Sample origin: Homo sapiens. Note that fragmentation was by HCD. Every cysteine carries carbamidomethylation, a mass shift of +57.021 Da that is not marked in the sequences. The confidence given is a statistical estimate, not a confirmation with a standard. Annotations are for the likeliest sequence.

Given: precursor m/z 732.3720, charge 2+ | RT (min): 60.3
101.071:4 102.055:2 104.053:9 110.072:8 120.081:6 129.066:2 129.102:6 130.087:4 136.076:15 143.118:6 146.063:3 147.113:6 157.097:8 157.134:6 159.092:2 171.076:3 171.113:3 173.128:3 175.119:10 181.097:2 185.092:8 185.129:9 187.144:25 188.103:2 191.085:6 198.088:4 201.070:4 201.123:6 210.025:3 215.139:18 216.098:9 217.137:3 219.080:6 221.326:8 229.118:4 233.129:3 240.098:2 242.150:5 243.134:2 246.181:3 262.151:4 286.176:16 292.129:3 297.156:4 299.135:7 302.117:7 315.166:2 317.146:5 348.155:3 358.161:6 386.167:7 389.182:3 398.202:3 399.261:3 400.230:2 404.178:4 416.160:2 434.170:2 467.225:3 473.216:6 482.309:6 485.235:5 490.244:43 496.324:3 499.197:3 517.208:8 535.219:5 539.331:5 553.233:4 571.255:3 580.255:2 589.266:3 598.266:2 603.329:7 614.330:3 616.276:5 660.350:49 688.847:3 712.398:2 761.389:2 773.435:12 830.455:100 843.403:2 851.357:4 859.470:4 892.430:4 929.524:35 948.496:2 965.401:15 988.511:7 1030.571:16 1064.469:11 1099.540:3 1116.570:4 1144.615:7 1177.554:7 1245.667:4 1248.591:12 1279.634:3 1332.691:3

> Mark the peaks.
175.12 → y1+ +R
262.15 → y2+ +S
490.24 → y4+ +PM
603.33 → y5+ +L
660.35 → y6+ +G
773.44 → y7+ +L
830.46 → y8+ +G
929.52 → y9+ +V
1030.57 → y10+ +T
1144.62 → y11+ +N
1245.67 → y12+ +T
1332.69 → y13+ +S
219.08 → b2+ +MS
434.17 → b4+ +TN
535.22 → b5+ +T
473.22 → y4-NH3+
614.33 → y12-H2O++
201.07 → b2-H2O+
302.12 → b3-H2O+
416.16 → b4-H2O+
517.21 → b5-H2O+
616.28 → b6-H2O+
843.40 → b9-H2O+
191.09 → a2+
292.13 → a3+
129.10 → internal VG-CO
143.12 → internal GL-CO
157.10 → internal VG
171.11 → internal GL
173.13 → internal TV-CO
188.10 → internal TN-CO
198.09 → internal TN-H2O
201.12 → internal TV
216.10 → internal TN
297.16 → internal NTV-H2O
299.14 → internal TNT-H2O
315.17 → internal NTV
317.15 → internal TNT
404.18 → internal STNT
104.05 → imm(M)

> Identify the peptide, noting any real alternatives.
{"MSTNTVGLGLPMSR": "99%"}